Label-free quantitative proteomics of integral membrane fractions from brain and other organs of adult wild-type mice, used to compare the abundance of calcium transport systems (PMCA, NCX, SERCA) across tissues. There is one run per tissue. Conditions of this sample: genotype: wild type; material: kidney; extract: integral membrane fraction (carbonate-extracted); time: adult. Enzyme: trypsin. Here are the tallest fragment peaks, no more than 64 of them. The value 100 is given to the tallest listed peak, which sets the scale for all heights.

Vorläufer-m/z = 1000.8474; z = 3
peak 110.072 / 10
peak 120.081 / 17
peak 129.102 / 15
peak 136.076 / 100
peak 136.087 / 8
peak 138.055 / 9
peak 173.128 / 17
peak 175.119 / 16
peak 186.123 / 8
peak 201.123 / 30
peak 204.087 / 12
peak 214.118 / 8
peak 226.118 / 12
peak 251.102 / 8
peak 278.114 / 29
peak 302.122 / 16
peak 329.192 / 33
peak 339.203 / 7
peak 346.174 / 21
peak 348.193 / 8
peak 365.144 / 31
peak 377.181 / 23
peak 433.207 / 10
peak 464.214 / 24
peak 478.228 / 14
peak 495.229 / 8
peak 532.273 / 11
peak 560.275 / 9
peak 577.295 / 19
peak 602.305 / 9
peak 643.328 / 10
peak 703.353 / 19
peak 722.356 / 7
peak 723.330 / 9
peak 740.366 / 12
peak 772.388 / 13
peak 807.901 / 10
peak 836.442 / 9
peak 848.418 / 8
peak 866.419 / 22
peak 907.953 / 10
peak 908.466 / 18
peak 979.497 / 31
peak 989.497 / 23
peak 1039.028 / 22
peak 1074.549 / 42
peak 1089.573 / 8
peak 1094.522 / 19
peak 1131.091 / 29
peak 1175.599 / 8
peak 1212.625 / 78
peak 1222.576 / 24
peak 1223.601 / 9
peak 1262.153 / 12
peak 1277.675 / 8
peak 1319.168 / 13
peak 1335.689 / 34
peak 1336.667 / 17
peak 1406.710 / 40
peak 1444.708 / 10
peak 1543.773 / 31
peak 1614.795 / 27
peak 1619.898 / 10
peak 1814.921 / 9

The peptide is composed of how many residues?
It contains 26 residues.

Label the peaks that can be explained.
175.119 y1, 329.192 y3, 602.305 y5, 703.353 y6, 866.419 y7, 979.497 y8, 1094.522 y9, 1222.576 y10, 1335.689 y11, 1406.710 y12, 1543.773 y13, 772.388 y13^2, 1614.795 y14, 807.901 y14^2, 1814.921 y16, 907.953 y16^2, 989.497 y17^2, 1039.028 y18^2, 1074.549 y19^2, 1131.091 y20^2, 1212.625 y21^2, 1262.153 y22^2, 1319.168 y23^2, 201.123 b2, 478.228 b4, 577.295 b5, 740.366 b6, 1336.667 b23^2, 848.418 y7-H2O, 346.174 b3-H2O, 560.275 b5-NH3, 722.356 b6-H2O, 723.330 b6-NH3, 173.128 a2, 186.123 internal-NV-CO, 214.118 internal-NV, 251.102 internal-SY, 278.114 internal-YN, 348.193 internal-YLA, 365.144 internal-SYN, 377.181 internal-YNV, 464.214 internal-SYNV, 110.072 imm. H, 136.076 imm. Y

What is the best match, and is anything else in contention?
ISYNVYLAVYSIAHALQDIYTC[+57.0215]LPGR 0.99

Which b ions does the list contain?
b2, b4, b5, b6 and b23.

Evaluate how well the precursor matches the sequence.
Taking 1000.8478 as the calculated m/z, the error equals -0.4 ppm.